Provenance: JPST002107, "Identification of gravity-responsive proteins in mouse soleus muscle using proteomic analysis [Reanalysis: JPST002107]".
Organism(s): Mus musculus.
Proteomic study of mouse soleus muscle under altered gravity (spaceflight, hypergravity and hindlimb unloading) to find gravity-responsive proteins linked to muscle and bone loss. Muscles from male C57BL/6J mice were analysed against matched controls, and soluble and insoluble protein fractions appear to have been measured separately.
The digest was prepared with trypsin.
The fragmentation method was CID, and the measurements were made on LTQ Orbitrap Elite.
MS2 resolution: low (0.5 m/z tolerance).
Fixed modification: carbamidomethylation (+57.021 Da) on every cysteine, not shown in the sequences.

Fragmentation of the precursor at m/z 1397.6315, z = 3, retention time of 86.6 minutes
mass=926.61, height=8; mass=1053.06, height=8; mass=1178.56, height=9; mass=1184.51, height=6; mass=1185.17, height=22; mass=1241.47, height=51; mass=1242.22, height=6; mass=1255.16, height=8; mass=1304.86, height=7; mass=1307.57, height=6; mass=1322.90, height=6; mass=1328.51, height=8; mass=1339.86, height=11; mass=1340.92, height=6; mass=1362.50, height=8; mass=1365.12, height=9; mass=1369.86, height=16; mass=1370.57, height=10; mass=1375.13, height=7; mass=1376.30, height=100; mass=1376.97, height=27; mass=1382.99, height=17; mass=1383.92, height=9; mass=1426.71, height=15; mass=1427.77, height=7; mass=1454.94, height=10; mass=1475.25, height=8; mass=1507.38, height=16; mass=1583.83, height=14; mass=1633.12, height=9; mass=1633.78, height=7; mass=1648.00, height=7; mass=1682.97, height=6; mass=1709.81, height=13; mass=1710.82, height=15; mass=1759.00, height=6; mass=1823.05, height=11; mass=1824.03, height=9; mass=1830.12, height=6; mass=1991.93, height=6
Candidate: AHCLSEVEHDTM[Oxidation]PADLPAIAADFVEDQEVCKNYAEAK with an M+1 precursor - less likely, 35%; else AHCLSEVEHDTM[Oxidation]PADLPAIAADFVEDQEVCKN[Deamidated]YAEAK - less likely, 20%; else AHCLSEVEHDTM[Oxidation]PADLPAIAADFVEDQ[Deamidated]EVCKNYAEAK - less likely, 10%
Measured neutral mass: 4189.873 Da (M+1 peak)
Labelled peaks for the leading candidate: 926.61: b8, 1178.56: b10, 1241.47: y22++, 1322.90: y11-NH3, 1339.86: y11, 1340.92: y11 isotope, 1382.99: y25++, 1426.71: b12, 1427.77: b12 isotope, 1454.94: y12, 1583.83: y13, 1633.12: y29++, 1682.97: y14, 1709.81: b15, 1710.82: b15 isotope, 1823.05: b16, 1824.03: b16 isotope, 1830.12: y15